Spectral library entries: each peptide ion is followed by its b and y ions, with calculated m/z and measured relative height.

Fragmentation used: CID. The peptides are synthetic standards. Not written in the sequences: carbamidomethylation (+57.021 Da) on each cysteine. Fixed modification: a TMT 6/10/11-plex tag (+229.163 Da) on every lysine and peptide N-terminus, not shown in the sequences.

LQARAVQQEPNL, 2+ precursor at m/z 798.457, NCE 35
{246.145, 1} (y2)
{343.254, 24} (b1)
{434.782, 1} (b6^2+)
{471.313, 6} (b2)
{472.240, 2} (y4)
{498.811, 5} (b7^2+)
{542.350, 4} (b3)
{563.304, 25} (y10^2+)
{600.299, 4} (y5)
{627.362, 100} (b9^2+)
{675.888, 15} (b10^2+)
{698.451, 6} (b4)
{728.357, 2} (y6)
{732.910, 59} (b11^2+)
{769.488, 5} (b5)
{868.557, 16} (b6)
{996.615, 18} (b7)
{1054.564, 4} (y9)
{1124.674, 15} (b8)
{1125.601, 12} (y10)
{1253.716, 63} (b9)

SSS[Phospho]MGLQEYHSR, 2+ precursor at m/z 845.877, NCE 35
{262.151, 2} (y2)
{317.202, 13} (b1)
{399.210, 15} (y3)
{404.234, 9} (b2)
{410.191, 2} (y6^2+)
{560.764, 7} (y9^2+)
{562.273, 67} (y4)
{571.233, 12} (b3)
{644.263, 11} (y10^2+)
{687.779, 38} (y11^2+)
{691.316, 43} (y5)
{702.273, 8} (b4)
{715.305, 13} (b10^2+)
{758.821, 15} (b11^2+)
{759.295, 25} (b5)
{819.374, 56} (y6)
{872.379, 18} (b6)
{932.458, 21} (y7)
{989.480, 57} (y8)
{1000.437, 19} (b7)
{1120.520, 100} (y9)
{1129.480, 37} (b8)
{1287.519, 7} (y10)
{1292.543, 21} (b9)
{1374.551, 2} (y11)
{1429.602, 13} (b10)
{1516.634, 16} (b11)

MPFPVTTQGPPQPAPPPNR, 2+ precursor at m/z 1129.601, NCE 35
{361.211, 28} (b1)
{386.215, 3} (y3)
{458.263, 6} (b2)
{483.267, 10} (y4)
{487.264, 1} (y9^2+)
{535.791, 2} (y10^2+)
{564.301, 4} (y11^2+)
{580.320, 86} (y5)
{605.332, 42} (b3)
{651.357, 3} (y6)
{702.385, 4} (b4)
{729.378, 1} (y14^2+)
{748.410, 55} (y7)
{778.913, 1} (y15^2+)
{801.453, 30} (b5)
{827.439, 23} (y16^2+)
{876.469, 5} (y8)
{900.973, 6} (y17^2+)
{902.501, 16} (b6)
{949.500, 18} (y18^2+)
{973.521, 17} (y9)
{1003.548, 11} (b7)
{1070.574, 78} (y10)
{1131.607, 8} (b8)
{1188.628, 31} (b9)
{1255.654, 19} (y12)
{1285.681, 3} (b10)
{1356.702, 38} (y13)
{1382.734, 1} (b11)
{1457.750, 55} (y14)
{1510.793, 23} (b12)
{1556.818, 6} (y15)
{1607.845, 1} (b13)
{1653.871, 76} (y16)
{1678.882, 39} (b14)
{1775.935, 2} (b15)
{1800.939, 6} (y17)
{1897.992, 100} (y18)

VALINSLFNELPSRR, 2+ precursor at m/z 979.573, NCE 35
{329.239, 18} (b1)
{400.276, 18} (b2)
{513.360, 45} (b3)
{515.305, 18} (y4)
{626.444, 36} (b4)
{628.389, 36} (y5)
{740.487, 36} (b5)
{779.939, 18} (y13^2+)
{815.457, 18} (y14^2+)
{827.519, 18} (b6)
{871.474, 18} (y7)
{892.517, 64} (b14^2+)
{940.603, 55} (b7)
{1018.543, 9} (y8)
{1087.671, 27} (b8)
{1201.714, 36} (b9)
{1218.659, 18} (y10)
{1330.757, 91} (b10)
{1332.702, 18} (y11)
{1443.841, 55} (b11)
{1445.786, 9} (y12)
{1629.907, 9} (y14)
{1784.027, 100} (b14)

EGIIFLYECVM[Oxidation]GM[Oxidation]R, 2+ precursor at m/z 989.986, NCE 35
{359.213, 40} (b1)
{416.234, 40} (b2)
{529.318, 100} (b3)
{642.402, 100} (b4)
{785.310, 20} (y6)
{789.471, 80} (b5)
{902.555, 100} (b6)
{914.353, 40} (y7)
{1065.618, 40} (b7)
{1077.416, 40} (y8)
{1190.500, 20} (y9)
{1194.661, 60} (b8)
{1337.569, 40} (y10)
{1450.653, 20} (y11)
{1453.760, 20} (b10)

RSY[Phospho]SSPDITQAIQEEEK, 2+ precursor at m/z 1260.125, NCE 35
{376.276, 11} (y1)
{386.271, 3} (b1)
{473.303, 4} (b2)
{505.318, 12} (y2)
{634.361, 19} (y3)
{658.808, 2} (b9^2+)
{716.333, 6} (b3)
{758.356, 2} (b11^2+)
{763.404, 12} (y4)
{766.904, 5} (y11^2+)
{803.365, 6} (b4)
{878.927, 5} (b13^2+)
{890.397, 12} (b5)
{891.462, 38} (y5)
{902.462, 3} (y14^2+)
{943.448, 15} (b14^2+)
{987.450, 8} (b6)
{1004.546, 45} (y6)
{1023.977, 20} (y15^2+)
{1072.491, 19} (b16^2+)
{1075.583, 23} (y7)
{1102.477, 89} (b7)
{1203.642, 89} (y8)
{1215.561, 40} (b8)
{1304.690, 36} (y9)
{1417.774, 100} (y10)
{1444.667, 12} (b10)
{1515.704, 18} (b11)
{1532.801, 3} (y11)
{1628.788, 20} (b12)
{1629.853, 53} (y12)
{1716.885, 9} (y13)
{1756.847, 6} (b13)
{1803.917, 3} (y14)
{1885.889, 8} (b14)